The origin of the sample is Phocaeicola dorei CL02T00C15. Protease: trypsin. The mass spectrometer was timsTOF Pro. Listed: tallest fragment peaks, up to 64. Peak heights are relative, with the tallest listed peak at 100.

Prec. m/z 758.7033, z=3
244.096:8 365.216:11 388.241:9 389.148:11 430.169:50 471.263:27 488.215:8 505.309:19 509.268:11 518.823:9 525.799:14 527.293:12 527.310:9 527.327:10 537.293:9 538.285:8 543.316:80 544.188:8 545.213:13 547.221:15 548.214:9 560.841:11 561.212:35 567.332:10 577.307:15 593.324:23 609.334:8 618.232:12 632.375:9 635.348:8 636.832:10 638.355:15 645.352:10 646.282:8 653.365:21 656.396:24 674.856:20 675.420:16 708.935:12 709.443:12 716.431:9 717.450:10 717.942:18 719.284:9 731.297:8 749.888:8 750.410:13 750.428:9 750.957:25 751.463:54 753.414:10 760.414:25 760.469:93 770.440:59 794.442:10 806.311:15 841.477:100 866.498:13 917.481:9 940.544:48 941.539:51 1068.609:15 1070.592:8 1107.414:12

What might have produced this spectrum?
NEWMGTSWDVQVANLPEAVK
Certainty: almost certain, 99%
Could also be: -

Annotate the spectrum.
543.316: y5
656.396: y6
770.440: y7
841.477: y8
940.544: y9
1068.609: y10
244.096: b2
430.169: b3
561.212: b4
618.232: b5
719.284: b6
806.311: b7
1107.414: b9
753.414: y7-NH3
525.799: y10-H2O²⁺
544.188: b4-NH3
389.148: int SWD
488.215: int SWDV
941.539: y9 M+1

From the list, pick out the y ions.
y5, y6, y7, y8, y9 and y10.

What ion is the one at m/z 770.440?
Peak m/z 770.440 -> y7: the last 7 residues (NLPEAVK), charge 1+.